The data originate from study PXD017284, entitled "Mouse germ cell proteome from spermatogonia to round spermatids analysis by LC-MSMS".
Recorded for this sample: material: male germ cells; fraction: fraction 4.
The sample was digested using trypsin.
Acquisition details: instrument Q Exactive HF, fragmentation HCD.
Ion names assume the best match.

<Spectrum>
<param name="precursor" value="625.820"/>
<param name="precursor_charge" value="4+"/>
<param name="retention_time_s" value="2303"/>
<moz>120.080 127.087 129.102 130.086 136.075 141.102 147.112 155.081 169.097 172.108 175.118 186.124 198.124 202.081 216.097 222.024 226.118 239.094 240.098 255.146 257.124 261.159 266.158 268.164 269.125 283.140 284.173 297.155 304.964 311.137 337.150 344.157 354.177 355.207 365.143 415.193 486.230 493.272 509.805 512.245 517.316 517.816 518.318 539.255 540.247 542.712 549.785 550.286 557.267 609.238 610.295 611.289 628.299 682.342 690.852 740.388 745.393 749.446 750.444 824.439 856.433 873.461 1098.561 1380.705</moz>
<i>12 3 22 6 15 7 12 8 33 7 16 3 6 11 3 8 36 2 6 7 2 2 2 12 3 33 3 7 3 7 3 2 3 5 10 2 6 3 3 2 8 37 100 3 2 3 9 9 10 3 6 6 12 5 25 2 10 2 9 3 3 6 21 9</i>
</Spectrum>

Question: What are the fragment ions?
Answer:
y1 147.112
y2 284.173
y3 355.207
y7 745.393
y8 873.461
y10 1098.561
y10++ 549.785
y13 1380.705
y13++ 690.852
y14++ 740.388
y16++ 824.439
b4 415.193
b5 486.230
b6 557.267
b7 628.299
y1-H2O 129.102
y1-NH3 130.086
y8-NH3 856.433
y13-NH3++ 682.342
b3-H2O 269.125
b6-H2O 539.255
b6-NH3 540.247
b7-H2O 610.295
b7-NH3 611.289
internal PAV 268.164
internal PGQ 283.140
internal APQ 297.155
internal SQQ 344.157
internal QPQ 354.177
internal PQPAV 493.272
Imm-F 120.080
y10++ isotope 550.286

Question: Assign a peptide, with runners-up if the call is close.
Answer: ASQQAAAPQPAVPGQPQQGSFVAHK, 99%

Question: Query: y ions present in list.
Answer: y1, y2, y3, y7, y8, y10, y13, y14 and y16.